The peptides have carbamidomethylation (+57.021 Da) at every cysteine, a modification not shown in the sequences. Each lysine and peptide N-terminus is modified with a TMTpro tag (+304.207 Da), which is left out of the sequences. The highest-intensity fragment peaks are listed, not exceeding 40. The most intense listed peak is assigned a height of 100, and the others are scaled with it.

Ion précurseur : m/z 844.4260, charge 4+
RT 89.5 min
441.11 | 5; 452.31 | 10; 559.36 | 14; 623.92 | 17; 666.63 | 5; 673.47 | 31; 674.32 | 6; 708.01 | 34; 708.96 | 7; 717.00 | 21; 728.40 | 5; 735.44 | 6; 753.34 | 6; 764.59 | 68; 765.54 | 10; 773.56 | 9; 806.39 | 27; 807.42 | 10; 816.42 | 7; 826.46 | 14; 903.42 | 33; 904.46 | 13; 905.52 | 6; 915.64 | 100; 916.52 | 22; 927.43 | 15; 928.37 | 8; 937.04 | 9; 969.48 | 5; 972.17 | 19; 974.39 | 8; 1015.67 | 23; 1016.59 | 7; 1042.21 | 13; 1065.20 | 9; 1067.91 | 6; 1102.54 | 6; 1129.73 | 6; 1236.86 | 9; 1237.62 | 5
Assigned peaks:
915.64,y(18)++
903.42,y(9)+ or b(6)+
673.47,b(10)++
806.39,y(8)+ or b(5)+
1015.67,y(20)++
717.00,b(11)++
972.17,y(19)++
623.92,b(9)++
559.36,b(8)++
452.31,y(9)++ or b(6)++
773.56,b(12)++ or y(15)++
1065.20,y(21)++
1236.86,y(24)++ or b(21)++
974.39,y(10)+
1129.73,y(22)++
735.44,b(4)+
1102.54,y(11)+
Peptide candidates:
1. AEVMAPDVEVSLPSVETDVQAPGSMLDGAR (prob. 90%)
Theoretical neutral mass: 3373.6706 Da
Share of listed intensity explained: 55%
Cleavages seen: 8 of 29
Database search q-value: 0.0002
From protein: Protein AHNAK2 (AHNAK2, Q8IVF2)
Protein positions: 4580-4609
Precursor neutral mass: 3373.675 Da
Stretches of unproven order: A1-M4, A5-V8, P13-V19, A21-R30

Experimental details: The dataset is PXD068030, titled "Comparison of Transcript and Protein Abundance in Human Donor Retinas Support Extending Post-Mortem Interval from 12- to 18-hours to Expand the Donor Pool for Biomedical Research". The sample under study is from Homo sapiens. Conditions of this sample: material: retina (macular punch inferior to fovea); mixed in multiplex: post-mortem interval 12 h and 18 h, 7 donors; fraction: high pH fraction 21% acetonitrile. The protein sample was treated with trypsin for digestion. Run on Orbitrap Eclipse, fragmented with CID. Low-resolution MS/MS; allow 0.5 m/z on fragment masses.